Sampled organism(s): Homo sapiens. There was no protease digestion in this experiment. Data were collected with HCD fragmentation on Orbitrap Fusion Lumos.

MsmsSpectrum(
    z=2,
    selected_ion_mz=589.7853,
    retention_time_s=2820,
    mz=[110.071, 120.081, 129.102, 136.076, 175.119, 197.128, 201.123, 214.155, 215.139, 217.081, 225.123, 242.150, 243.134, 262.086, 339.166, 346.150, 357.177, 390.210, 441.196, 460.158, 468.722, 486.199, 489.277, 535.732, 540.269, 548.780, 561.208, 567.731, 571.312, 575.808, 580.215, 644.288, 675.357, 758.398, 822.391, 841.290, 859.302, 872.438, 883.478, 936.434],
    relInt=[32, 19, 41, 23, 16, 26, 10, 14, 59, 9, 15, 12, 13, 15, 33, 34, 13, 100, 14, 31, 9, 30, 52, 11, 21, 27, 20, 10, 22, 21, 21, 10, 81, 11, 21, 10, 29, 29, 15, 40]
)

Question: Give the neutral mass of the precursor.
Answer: 1177.556 Da; that is (m/z − 1.00728) times 2.

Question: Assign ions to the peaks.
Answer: y1 = 175.119, y3 = 390.210, y4 = 489.277, y5 = 675.357, y6 = 822.391, y7 = 936.434, y7++ = 468.722, b2 = 243.134, b3 = 357.177, y6-CH4SO = 758.398, y7-CH4SO = 872.438, b2-H2O = 225.123, b3-H2O = 339.166, b4-H2O = 486.199, a2 = 215.139, int NM(+15.99) = 262.086

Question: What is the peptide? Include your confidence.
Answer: EINM(+15.99)WVSQR
Conf.: high

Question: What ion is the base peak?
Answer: m/z 390.210 = y3; the last 3 residues (SQR), charge 1+.

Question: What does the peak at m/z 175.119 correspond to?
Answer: The peak at m/z 175.119 comes from y1, that is, the last residue (R), charge 1+.

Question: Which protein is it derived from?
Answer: Monoglyceride lipase (MGLL, Q99685), residues 285 to 293.